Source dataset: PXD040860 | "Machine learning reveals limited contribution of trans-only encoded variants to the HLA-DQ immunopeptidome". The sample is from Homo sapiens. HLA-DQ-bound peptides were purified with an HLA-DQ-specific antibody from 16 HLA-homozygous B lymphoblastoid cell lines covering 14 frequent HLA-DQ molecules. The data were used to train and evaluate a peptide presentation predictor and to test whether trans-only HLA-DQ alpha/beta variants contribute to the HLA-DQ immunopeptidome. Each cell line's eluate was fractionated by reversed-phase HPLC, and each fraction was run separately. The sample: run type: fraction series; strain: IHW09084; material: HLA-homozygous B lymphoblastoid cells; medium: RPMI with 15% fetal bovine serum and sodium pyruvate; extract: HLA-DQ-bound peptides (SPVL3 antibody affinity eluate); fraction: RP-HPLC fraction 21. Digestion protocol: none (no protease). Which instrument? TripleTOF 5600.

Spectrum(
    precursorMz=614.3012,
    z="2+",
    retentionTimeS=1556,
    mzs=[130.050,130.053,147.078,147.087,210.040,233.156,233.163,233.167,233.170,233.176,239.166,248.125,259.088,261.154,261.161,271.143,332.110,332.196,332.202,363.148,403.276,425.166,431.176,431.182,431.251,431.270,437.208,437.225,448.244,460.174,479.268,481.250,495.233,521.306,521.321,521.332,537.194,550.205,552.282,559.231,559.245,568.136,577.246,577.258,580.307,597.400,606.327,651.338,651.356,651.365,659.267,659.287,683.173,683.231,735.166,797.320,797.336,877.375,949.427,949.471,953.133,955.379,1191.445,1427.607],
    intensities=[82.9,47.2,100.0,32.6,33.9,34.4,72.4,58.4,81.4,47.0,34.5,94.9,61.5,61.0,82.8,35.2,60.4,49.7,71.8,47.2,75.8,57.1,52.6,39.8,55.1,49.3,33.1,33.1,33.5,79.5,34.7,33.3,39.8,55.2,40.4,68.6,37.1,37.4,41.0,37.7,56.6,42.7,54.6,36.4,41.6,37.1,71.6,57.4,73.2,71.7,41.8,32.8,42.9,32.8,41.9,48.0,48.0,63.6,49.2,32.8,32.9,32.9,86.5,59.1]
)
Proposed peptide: FIAVGYVDDTQ [very high, 99%]
Modified residues: none
Chemical formula: C56H82N12O19
Mass error: +4.8 ppm
Share of listed intensity explained: 31%
Bonds covered: 7 of 10
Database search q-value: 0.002
Precursor neutral mass: 1226.588 Da
Order taken from the database: F1-I2, G5-Y6, V7-D8
Fragment ions:
  130.050 y1-NH3
  147.078 y1
  233.163 a2
  248.125 y2
  261.161 b2
  332.110 internal DDT
  332.196 b3
  363.148 y3
  431.182 internal VDDT
  431.270 b4
  460.174 y4-H2O
  559.231 y5-H2O
  577.246 y5
  651.356 b6
  797.336 y7
  949.427 y9-H2O